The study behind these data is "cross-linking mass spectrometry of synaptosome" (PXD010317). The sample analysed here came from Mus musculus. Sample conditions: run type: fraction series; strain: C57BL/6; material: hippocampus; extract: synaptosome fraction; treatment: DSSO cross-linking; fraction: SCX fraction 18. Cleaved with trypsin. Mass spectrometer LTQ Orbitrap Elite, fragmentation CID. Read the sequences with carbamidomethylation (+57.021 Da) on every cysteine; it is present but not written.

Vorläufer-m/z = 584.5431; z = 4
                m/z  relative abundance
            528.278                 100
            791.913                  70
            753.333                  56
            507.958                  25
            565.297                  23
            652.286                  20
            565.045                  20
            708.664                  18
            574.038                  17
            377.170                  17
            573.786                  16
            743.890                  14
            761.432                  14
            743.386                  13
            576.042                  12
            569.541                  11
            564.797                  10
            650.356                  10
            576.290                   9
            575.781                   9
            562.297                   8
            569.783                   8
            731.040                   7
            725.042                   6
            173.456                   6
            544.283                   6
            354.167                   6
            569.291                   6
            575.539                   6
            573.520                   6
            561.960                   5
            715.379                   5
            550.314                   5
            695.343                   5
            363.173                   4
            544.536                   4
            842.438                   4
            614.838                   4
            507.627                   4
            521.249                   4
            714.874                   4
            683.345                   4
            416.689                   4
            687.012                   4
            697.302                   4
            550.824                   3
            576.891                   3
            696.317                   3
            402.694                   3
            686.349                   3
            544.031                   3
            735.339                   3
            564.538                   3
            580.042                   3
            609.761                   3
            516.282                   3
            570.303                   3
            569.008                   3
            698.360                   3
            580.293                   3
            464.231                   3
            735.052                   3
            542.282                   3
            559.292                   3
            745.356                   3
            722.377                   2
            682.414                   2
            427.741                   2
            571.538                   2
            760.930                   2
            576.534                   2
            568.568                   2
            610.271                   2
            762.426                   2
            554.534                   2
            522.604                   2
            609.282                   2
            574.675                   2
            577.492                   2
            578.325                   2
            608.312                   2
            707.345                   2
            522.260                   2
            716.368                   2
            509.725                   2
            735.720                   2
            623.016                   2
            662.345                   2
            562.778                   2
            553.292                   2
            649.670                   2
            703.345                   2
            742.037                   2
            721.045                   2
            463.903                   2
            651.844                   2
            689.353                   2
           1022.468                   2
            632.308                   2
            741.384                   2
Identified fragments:
* 377.170 = b(6)++
* 416.689 = b(7)-H2O++
* 509.725 = b(9)-H2O++
* 521.249 = b(4)
* 528.278 = y(14)+++
* 550.314 = y(9)++
* 561.960 = y(15)+++
* 562.297 = y(15)+++ isotope
* 580.042 = parent-H2O++++
* 580.293 = parent-H2O++++ isotope
* 609.761 = b(11)-H2O++
* 614.838 = y(10)++
* 650.356 = y(11)++
* 652.286 = b(5)
* 714.874 = y(12)++
* 715.379 = y(12)++ isotope
* 731.040 = y(19)+++
* 743.386 = y(13)++
* 743.890 = y(13)++ isotope
* 753.333 = b(6)
* 791.913 = y(14)++
* 842.438 = y(15)++
* 1022.468 = b(18)-NH3++
Best hit: (carb)-TYRGMTPGEAEIHFLENAKK
Match confidence: 80%
Other candidates: none in contention
Neutral mass: 2334.143 Da